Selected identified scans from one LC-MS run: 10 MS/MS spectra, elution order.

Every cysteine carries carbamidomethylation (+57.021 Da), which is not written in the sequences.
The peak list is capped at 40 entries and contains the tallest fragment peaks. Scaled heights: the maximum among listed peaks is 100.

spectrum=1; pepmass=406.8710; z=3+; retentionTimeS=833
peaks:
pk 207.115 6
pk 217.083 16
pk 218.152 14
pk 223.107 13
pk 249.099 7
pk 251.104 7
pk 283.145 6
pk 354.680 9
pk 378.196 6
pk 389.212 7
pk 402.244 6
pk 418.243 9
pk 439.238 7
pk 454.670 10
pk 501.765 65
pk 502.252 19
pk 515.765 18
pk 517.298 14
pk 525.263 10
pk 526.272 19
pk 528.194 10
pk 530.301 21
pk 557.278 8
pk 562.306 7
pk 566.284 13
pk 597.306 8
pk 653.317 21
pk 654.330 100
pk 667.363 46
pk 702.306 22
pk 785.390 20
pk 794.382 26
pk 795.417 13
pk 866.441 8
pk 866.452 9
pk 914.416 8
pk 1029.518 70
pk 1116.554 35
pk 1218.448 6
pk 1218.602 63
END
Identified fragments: b2 = 217.083; y2 = 218.152; y9++ = 501.765; y5 = 517.298; y10-H2O++ = 557.278; y10++ = 566.284; b6 = 702.306; parent = 1218.602
Call: SEERAEVAEAK - 90%
Modified residues: none
Precursor error: +1.9 ppm
Order not shown by the fragments: E3-E6, V7-E9, A10-K11

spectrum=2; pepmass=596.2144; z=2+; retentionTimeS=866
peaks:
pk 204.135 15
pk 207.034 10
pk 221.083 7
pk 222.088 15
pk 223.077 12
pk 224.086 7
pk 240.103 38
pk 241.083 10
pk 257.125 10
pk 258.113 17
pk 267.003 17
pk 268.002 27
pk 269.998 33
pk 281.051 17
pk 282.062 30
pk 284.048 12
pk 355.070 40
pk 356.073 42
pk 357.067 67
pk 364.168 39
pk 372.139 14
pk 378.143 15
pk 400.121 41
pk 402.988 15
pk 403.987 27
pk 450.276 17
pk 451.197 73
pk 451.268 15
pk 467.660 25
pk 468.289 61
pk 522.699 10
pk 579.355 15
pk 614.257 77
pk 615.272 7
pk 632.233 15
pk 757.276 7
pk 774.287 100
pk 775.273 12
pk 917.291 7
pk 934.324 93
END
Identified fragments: y2 = 204.135; b2-NH3 = 241.083; b2 = 258.113; y3 = 364.168; b3-H2O = 400.121; y4 = 451.197; y7++ = 467.660; y5 = 614.257; y6-NH3 = 757.276; y6 = 774.287; y7-NH3 = 917.291; y7 = 934.324
Call: EQCCYSCGK - 99%
Modified residues: only the fixed ones
Precursor error: -1.0 ppm
Order not shown by the fragments: E1-Q2, G8-K9

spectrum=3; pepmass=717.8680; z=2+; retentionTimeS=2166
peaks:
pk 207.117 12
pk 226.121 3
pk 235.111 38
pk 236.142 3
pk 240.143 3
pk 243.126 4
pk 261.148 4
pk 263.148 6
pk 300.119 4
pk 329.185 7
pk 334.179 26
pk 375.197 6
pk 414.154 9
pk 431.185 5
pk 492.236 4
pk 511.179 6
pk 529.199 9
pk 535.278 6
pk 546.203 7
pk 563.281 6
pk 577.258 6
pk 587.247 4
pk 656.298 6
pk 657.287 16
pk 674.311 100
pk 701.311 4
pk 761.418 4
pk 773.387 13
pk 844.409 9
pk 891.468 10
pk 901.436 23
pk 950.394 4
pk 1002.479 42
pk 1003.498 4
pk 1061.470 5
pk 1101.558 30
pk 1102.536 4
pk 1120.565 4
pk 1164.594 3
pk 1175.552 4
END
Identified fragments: a2 = 207.117; b2 = 235.111; internal-PSD = 300.119; internal-VTGA = 329.185; b3 = 334.179; y3 = 375.197; y5 = 577.258; y6-H2O = 656.298; y6-NH3 = 657.287; y6 = 674.311; b8 = 761.418; y7 = 773.387; y8 = 844.409; y9 = 901.436; y10 = 1002.479; y11 = 1101.558
Call: AYVVTGAVPSDNNK - 99%
Modified residues: none
Precursor error: +4.5 ppm
Order not shown by the fragments: A1-Y2, S10-D11, N12-K14

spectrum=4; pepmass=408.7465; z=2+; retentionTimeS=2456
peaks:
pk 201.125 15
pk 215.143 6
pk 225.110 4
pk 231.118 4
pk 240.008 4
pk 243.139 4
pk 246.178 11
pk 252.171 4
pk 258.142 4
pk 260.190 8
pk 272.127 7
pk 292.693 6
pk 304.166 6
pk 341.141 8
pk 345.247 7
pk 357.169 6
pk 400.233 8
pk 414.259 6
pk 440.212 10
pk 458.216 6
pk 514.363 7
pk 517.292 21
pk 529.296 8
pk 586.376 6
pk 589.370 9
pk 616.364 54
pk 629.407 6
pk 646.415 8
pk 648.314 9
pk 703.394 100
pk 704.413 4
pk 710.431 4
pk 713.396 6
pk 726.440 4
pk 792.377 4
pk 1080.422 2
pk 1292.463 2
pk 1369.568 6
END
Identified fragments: b2 = 201.125; y2 = 246.178; y3 = 345.247; parent-NH3++ = 400.233; y5 = 517.292; y6 = 616.364; y7 = 703.394
Call: LSVGDVVK - 98%
Modified residues: none
Precursor error: +3.9 ppm
Order not shown by the fragments: G4-D5, V7-K8

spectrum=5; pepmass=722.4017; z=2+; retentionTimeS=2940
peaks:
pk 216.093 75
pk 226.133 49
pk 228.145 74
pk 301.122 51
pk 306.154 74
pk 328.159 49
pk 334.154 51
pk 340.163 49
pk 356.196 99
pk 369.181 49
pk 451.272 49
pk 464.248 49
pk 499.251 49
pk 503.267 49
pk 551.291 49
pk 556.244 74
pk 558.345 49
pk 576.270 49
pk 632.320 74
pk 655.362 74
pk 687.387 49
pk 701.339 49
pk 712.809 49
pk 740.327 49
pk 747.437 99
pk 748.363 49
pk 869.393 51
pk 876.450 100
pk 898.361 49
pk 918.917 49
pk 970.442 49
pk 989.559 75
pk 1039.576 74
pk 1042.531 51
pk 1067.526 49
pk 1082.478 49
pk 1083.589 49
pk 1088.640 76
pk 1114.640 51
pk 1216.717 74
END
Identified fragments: b3 = 356.196; y7 = 747.437; y8 = 876.450; y9 = 989.559; b10 = 1083.589; y10 = 1088.640
Call: NLQVIEPTTSTLK - 90%
Modified residues: none
Precursor error: -6.4 ppm
Order not shown by the fragments: N1-Q3, P7-S10, T11-K13

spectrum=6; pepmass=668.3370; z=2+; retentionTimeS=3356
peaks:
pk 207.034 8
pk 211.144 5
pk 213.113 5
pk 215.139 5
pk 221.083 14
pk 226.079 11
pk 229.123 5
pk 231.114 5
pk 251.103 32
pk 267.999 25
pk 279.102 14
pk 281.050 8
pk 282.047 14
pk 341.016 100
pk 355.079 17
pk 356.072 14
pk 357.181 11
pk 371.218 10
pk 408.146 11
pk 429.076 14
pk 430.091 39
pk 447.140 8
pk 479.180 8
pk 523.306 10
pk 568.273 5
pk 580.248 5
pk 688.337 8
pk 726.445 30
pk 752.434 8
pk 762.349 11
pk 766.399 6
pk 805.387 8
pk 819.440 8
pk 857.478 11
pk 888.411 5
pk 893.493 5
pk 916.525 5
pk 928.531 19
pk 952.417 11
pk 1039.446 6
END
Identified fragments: a2 = 251.103; b2 = 279.102; b3 = 408.146; b4 = 479.180; y7 = 726.445; y8 = 857.478; y9 = 928.531
Call: DYEAMGPLQIAK - 90%
Modified residues: none
Precursor error: +4.0 ppm
Order not shown by the fragments: D1-Y2, G6-K12

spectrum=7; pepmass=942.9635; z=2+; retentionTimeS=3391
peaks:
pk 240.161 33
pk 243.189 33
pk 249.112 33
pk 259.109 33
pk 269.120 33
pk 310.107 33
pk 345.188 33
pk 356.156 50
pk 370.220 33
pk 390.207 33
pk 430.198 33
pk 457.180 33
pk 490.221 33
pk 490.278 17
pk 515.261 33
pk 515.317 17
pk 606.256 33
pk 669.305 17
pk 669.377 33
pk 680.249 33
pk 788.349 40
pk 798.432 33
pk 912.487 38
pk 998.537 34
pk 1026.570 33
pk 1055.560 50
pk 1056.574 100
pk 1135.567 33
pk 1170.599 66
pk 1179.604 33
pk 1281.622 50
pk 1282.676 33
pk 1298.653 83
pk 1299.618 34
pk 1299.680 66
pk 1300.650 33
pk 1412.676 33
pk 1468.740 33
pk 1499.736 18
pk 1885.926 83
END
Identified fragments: y5 = 669.377; y6 = 798.432; y8 = 998.537; y9 = 1055.560; y10 = 1170.599; y11-NH3 = 1281.622; y11 = 1298.653
Call: SQGGGSIQDGSLEIMLHR - 90%
Modified residues: none
Precursor error: -1.9 ppm
Order not shown by the fragments: S1-I7, S11-L12, I14-R18

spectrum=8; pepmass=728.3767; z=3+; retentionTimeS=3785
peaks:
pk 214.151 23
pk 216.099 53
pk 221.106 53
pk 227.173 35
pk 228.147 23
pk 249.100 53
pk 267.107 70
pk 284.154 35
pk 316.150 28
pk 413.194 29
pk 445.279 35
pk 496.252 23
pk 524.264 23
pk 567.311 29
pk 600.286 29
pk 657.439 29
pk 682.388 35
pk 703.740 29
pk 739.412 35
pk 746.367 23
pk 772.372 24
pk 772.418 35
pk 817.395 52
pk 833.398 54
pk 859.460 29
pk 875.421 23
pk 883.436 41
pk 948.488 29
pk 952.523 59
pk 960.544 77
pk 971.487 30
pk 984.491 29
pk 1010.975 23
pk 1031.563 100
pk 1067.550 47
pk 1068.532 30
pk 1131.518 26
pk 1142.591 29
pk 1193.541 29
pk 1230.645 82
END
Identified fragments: b2 = 216.099; y6 = 682.388; y7 = 739.412; y10 = 952.523; y11 = 1067.550
Call: SQFPSLDIEVDGGVGPSTIHK - 90%
Modified residues: none
Precursor error: +8.1 ppm
Order not shown by the fragments: S1-Q2, F3-V10, G12-V14, P16-K21

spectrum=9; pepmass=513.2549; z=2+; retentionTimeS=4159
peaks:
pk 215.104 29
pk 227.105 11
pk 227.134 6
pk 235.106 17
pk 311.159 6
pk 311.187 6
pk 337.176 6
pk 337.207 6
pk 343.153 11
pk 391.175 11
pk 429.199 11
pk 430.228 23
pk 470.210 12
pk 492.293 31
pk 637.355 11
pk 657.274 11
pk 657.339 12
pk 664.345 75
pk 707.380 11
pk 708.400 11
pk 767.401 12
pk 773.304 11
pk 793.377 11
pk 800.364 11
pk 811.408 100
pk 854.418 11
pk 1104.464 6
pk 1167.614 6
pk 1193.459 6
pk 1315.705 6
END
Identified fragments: b2 = 215.104; y4 = 492.293; y6 = 664.345; y7 = 811.408
Call: DVFGDFLGR - 90%
Modified residues: none
Precursor error: -2.5 ppm
Order not shown by the fragments: D1-V2, G4-D5, F6-R9

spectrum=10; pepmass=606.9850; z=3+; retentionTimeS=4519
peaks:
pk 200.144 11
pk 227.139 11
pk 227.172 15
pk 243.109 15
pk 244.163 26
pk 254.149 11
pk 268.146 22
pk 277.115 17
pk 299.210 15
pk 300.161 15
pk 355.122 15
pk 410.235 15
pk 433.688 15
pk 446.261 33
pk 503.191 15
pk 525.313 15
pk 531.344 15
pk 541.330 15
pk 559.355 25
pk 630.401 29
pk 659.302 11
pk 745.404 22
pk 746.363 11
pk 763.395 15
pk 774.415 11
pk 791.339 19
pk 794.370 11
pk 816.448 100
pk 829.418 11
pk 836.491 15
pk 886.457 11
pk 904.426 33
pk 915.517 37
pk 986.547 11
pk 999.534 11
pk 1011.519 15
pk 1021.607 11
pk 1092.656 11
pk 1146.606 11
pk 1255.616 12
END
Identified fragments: a3 = 244.163; b3-H2O = 254.149; y4 = 446.261; y5-H2O = 541.330; y5 = 559.355; b6-H2O = 659.302; y7 = 745.404; y14++ = 774.415; y8 = 816.448; b8 = 904.426; y9 = 915.517
Call: LSAFEENLVADAIGELK - 90%
Modified residues: none
Precursor error: -4.4 ppm
Order not shown by the fragments: L1-A3, F4-L8, D11-A12, G14-K17

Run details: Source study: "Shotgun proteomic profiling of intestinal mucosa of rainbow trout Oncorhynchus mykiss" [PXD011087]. Organism of origin: Oncorhynchus mykiss. Rainbow trout were bath-exposed to Yersinia ruckeri biotype 1 (CSF007-82) or biotype 2 (A7959-11), or mock-exposed to sterile broth, and the posterior intestinal mucosa was sampled to profile proteome changes. Pools of three fish form three biological replicates per group; these runs are the information-dependent acquisition runs at 3 days post exposure. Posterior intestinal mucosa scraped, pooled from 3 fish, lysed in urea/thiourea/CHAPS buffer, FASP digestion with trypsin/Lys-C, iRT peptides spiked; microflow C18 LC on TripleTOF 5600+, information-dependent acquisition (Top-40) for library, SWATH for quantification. Experimental condition: material: posterior intestinal mucosa; treatment: Yersinia ruckeri biotype 1 (CSF007-82) bath exposure; time: 3 days post exposure; extract: FASP tryptic digest. The peptides result from digestion with trypsin. Tandem mass spectra were obtained on TripleTOF 5600.